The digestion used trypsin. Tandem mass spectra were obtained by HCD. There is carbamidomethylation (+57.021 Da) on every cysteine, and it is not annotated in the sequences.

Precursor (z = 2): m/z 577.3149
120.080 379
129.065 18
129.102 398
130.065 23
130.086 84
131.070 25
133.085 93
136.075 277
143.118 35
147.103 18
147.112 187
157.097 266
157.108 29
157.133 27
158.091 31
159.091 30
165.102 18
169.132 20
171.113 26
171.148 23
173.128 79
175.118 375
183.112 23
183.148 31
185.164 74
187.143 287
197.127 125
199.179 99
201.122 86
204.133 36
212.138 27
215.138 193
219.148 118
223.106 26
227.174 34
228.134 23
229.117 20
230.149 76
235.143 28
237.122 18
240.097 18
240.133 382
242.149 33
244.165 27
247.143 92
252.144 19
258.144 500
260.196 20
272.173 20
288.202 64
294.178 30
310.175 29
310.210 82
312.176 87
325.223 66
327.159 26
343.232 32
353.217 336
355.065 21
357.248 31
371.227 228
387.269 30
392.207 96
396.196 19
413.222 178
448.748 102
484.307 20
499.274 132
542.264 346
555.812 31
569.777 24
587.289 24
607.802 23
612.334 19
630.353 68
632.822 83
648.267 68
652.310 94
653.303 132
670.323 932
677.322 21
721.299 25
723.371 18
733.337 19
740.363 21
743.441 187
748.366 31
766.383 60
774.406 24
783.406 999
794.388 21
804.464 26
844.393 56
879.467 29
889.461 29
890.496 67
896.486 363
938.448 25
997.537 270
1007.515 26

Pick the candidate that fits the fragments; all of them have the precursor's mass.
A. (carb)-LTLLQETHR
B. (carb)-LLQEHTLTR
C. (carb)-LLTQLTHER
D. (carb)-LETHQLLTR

Answer: A
The counts of b and y ions that match are 15 for A, 4 for B, 8 for C and 5 for D.

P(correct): 99%
Interpreted peaks: {"y1": 175.118, "y2": 312.176, "y3": 413.222, "y4": 542.264, "y5": 670.323, "y6": 783.406, "y6^2+": 392.207, "y7": 896.486, "y7^2+": 448.748, "y8": 997.537, "y8^2+": 499.274, "b1": 157.097, "b2": 258.144, "b3": 371.227, "b4": 484.307, "y1-H2O": 157.108, "y1-NH3": 158.091, "y3-NH3": 396.196, "y5-H2O": 652.310, "y5-NH3": 653.303, "y6-NH3": 766.383, "y7-NH3": 879.467, "b2-H2O": 240.133, "b3-H2O": 353.217, "a1": 129.102, "a2": 230.149, "a3": 343.232, "TL-CO internal": 187.143, "TL-H2O internal": 197.127, "LL-CO internal": 199.179, "TL internal": 215.138, "LL internal": 227.174, "LQ internal": 242.149}